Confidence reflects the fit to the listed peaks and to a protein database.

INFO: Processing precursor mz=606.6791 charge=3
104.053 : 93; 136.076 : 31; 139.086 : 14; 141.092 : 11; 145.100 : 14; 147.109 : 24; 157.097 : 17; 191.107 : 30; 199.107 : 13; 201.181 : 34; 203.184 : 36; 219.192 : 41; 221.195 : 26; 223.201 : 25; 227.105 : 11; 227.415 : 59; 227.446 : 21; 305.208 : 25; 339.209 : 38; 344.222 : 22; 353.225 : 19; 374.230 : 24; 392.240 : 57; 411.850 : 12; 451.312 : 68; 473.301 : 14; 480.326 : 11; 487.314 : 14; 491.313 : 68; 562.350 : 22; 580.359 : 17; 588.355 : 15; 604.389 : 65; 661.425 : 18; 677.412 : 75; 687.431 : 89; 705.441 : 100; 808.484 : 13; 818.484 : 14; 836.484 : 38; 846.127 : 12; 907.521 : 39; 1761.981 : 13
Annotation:
y1: 451.312
y2: 580.359
y3: 677.412
y3^2: 339.209
b1: 392.240
b2: 491.313
b3: 604.389
b4: 705.441
b5: 836.484
b6: 907.521
y2-18: 562.350
b2-18: 473.301
b4-18: 687.431
a5: 808.484
Imm-M: 104.053
Candidate sequences: {"[+304.2054]-SVLTMAFSPEK[+304.2054]": 0.99}
PTMs: an iTRAQ 8-plex tag on the N-terminus and an iTRAQ 8-plex tag on K11
Chemical formula: C68[13C]14H136N18[15N]2O23S
Theoretical neutral mass: 1817.0218 Da
Precursor error: -3.5 ppm
Intensity explained: 57%
Cleavages seen: 9 of 10
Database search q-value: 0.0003
Protein: Thromboxane-A synthase (TBXAS1, A0A8C2S4S4)
Location: 138-148
Species: Capra hircus

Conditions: The sample was obtained from Capra hircus. Conditions of this sample: strain: Anhui white goat; material: ovary; itraq mix: prepubertal and pubertal ovaries. The digestion used trypsin. The peptides were measured on Q Exactive HF.